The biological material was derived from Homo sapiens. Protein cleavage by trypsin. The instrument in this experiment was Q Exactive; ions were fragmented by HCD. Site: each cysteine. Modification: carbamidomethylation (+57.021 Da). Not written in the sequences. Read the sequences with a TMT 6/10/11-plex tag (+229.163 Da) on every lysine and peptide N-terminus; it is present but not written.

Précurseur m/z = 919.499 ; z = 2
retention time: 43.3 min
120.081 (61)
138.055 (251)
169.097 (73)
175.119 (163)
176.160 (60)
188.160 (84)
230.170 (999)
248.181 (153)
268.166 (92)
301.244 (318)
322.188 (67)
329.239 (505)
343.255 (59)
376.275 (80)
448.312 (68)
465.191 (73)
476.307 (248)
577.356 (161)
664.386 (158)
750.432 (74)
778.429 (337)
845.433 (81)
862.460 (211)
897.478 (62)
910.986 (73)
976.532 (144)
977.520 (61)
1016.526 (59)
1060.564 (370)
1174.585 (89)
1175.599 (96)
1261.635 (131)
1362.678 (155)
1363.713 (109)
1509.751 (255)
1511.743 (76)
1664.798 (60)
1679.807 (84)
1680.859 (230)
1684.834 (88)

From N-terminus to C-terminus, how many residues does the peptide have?
14 residues in total.

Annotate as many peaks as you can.
y1 +R: 175.119
y2 +F: 322.188
y7: 862.460
y9 +PT: 1060.564
y11 +SN: 1261.635
y12 +T: 1362.678
y13 +F: 1509.751
b1 +V: 329.239
b2 +F: 476.307
b3 +T: 577.356
b4 +S: 664.386
b5 +N: 778.429
b7 +PT: 976.532
y3-NH3: 465.191
y7-NH3: 845.433
a1: 301.244
a2: 448.312
a5: 750.432
p-NH3++: 910.986
int. PA: 169.097
int. PAV: 268.166
immonium F: 120.081
tag ion: 230.170

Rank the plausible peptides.
VFTSNPTPAVLCFR (prob. 99%)

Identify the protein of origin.
F-BAR domain only protein 2 (FCHO2, Q0JRZ9), residues 584 to 597.

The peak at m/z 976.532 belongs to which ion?
The identity of the m/z 976.532 peak is b7: the first 7 residues (VFTSNPT), charge 1+.